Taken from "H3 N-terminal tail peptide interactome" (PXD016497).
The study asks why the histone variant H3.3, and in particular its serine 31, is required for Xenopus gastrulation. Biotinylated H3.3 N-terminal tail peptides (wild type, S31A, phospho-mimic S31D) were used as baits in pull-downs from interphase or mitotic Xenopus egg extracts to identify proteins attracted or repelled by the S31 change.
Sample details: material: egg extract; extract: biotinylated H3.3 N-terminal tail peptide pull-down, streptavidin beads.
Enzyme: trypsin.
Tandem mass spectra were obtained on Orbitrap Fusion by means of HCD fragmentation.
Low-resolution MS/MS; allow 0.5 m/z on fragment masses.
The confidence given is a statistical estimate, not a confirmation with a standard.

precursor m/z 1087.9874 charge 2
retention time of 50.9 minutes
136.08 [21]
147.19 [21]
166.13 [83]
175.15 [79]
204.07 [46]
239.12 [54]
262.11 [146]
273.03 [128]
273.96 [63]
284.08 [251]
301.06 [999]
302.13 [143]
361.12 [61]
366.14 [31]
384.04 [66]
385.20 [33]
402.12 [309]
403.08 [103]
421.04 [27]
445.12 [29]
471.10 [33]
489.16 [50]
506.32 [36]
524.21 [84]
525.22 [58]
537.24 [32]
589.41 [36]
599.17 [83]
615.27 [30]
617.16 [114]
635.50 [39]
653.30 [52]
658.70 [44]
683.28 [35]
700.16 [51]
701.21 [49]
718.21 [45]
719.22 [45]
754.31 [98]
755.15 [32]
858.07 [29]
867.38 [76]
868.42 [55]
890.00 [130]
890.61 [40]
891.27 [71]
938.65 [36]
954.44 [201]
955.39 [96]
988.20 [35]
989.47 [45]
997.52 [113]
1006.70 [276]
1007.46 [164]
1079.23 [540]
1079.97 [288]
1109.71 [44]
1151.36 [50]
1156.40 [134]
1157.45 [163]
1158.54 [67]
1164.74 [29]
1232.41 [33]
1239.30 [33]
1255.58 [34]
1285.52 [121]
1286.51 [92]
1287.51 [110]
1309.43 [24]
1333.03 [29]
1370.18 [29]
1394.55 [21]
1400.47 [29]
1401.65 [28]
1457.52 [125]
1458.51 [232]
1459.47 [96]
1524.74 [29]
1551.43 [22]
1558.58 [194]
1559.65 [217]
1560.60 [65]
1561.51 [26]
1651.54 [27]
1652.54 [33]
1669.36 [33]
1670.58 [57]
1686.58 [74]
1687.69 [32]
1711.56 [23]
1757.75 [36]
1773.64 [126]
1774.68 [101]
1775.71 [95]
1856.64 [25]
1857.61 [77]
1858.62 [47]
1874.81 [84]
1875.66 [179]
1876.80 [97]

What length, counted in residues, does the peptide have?
Residues: 19.

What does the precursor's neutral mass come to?
A neutral mass of 2173.960 Da follows from (m/z − 1.00728) × 2.

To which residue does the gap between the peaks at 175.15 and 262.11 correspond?
Peak-to-peak difference 86.96; matches serine (S), residue mass 87.03.

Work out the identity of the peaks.
- y1 +R, 175.15
- y2 +S, 262.11
- y3 +V, 361.12
- y4 +Y, 524.21
- y5 +E, 653.30
- y6 +T, 754.31
- y7 +L, 867.38
- y8 +S, 954.44
- y10 +MA, 1156.40
- y11 +E, 1285.52
- y12 +D, 1400.47
- y13 +G, 1457.52
- y14 +T, 1558.58
- y15 +Q, 1686.58
- y16 +S, 1773.64
- y17 +T, 1874.81
- y18^2 +H, 1006.70
- b2 +YH, 301.06
- b3 +T, 402.12
- b4 +S, 489.16
- b5 +Q, 617.16
- b6 +T, 718.21
- b15, 1651.54
- y17-18, 1856.64
- y18-18^2, 997.52
- b3-18, 384.04
- b4-18, 471.10
- b5-18, 599.17
- b6-18, 700.16
- a2, 273.03
- parent-18^2, 1079.23
- b3 M+1, 403.08
- y6 M+1, 755.15
- y8 M+1, 955.39
- y11 M+1, 1286.51
- y12 M+1, 1401.65
- y14 M+1, 1559.65
- b15 M+1, 1652.54
- y15 M+1, 1687.69
- y16 M+1, 1774.68

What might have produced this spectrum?
YHTSQTGDEMASLTEYVSR [confident, 99%]

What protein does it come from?
Heat shock cognate protein HSP 90-beta (hsp90ab1, Q6AZV1), residues 455 to 473 (shared; other genes: 1).

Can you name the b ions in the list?
b2, b3, b4, b5, b6 and b15.